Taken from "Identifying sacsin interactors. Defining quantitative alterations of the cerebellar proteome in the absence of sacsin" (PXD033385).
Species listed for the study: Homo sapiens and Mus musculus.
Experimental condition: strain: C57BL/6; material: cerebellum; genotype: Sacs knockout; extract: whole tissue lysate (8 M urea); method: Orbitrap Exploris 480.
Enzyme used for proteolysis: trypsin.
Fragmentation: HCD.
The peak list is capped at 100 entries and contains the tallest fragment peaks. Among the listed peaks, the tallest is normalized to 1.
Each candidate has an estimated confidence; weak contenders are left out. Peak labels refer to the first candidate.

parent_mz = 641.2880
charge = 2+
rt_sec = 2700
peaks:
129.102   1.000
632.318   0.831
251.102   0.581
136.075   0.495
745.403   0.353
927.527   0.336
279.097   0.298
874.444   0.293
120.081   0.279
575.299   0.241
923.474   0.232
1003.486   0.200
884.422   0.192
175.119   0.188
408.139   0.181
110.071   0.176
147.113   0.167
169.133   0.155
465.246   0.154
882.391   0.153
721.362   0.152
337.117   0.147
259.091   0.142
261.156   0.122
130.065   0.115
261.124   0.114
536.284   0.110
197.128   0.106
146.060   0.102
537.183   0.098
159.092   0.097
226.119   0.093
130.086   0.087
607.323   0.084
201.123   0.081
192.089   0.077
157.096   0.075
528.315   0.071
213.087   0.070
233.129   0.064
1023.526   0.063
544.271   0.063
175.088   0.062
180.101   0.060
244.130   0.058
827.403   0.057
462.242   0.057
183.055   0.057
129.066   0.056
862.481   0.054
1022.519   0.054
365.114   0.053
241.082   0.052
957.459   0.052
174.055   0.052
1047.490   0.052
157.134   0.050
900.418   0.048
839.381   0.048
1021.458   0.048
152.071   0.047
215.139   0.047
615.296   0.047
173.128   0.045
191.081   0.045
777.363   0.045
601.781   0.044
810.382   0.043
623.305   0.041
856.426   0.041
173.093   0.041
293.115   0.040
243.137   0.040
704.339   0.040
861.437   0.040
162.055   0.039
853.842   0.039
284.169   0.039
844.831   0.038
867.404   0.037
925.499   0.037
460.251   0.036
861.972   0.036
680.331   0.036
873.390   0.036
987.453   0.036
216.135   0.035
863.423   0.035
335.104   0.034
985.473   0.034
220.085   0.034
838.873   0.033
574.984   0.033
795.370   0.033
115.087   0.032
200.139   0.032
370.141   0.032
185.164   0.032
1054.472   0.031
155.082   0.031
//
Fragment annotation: 175.119 y1 +R | 575.299 y5 | 632.318 y6 +G | 745.403 y7 +I | 874.444 y8 +E | 1003.486 y9 +E | 279.097 b2 +DY | 408.139 b3 +E | 537.183 b4 +E | 615.296 y6-NH3 | 856.426 y8-H2O | 985.473 y9-H2O | 251.102 a2 | 136.075 Y immonium
Leading candidate: DYEEIGPSICR
Confidence: 90%
Next best: -
Modifications: none | Molecular formula: C54H84N14O20S | Calculated monoisotopic mass: 1280.5707 Da | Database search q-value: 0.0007 | Residues whose order the peaks leave open: D1-Y2, P7-C10